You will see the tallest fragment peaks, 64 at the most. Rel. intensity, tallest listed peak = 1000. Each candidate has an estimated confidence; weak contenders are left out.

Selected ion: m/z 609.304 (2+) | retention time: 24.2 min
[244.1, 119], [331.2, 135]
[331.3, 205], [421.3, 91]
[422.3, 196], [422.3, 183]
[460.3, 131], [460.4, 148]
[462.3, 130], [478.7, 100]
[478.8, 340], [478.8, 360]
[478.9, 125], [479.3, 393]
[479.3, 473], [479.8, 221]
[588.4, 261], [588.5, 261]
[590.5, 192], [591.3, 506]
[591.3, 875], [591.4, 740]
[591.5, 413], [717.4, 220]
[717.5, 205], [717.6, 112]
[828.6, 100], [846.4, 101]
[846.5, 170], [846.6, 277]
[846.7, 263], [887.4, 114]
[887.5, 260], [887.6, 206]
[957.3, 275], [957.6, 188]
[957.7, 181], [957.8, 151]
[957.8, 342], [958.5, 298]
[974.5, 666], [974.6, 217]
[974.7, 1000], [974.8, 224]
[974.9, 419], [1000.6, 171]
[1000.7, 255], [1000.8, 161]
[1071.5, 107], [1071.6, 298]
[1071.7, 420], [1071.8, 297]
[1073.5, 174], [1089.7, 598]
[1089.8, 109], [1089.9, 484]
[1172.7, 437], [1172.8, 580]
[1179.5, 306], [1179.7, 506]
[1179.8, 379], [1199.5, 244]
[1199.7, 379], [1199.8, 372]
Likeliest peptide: (+57.02)-ADQEEKELAK (20%); AD(+57.02)QEEKELAK (15%)
Peak identities under the best match: b2 244.1; y3 331.3; y4 460.4; y5 588.5; y6 717.4; y7-H2O 828.6; y7 846.6; b7 887.5; y8-NH3 957.6; y8 974.7; b8 1000.7; b9 1071.7; y9 1089.7

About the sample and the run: Species listed for the study: Mycoplasmoides genitalium G37 and Mycoplasma mycoides subsp. capri str. GM12. Sample details: strain: JCVI-Syn3A; material: membrane-enriched cell fraction; genotype: synthetic minimal genome; medium: SP4 medium with 3 mg/mL maltose; time: stationary phase; extract: trypsin/Lys-C digest, C18 cleanup. Digestion protease: trypsin. The measurements were made on LTQ Orbitrap Velos Pro. The fragment scans are low resolution (about ±0.5 m/z).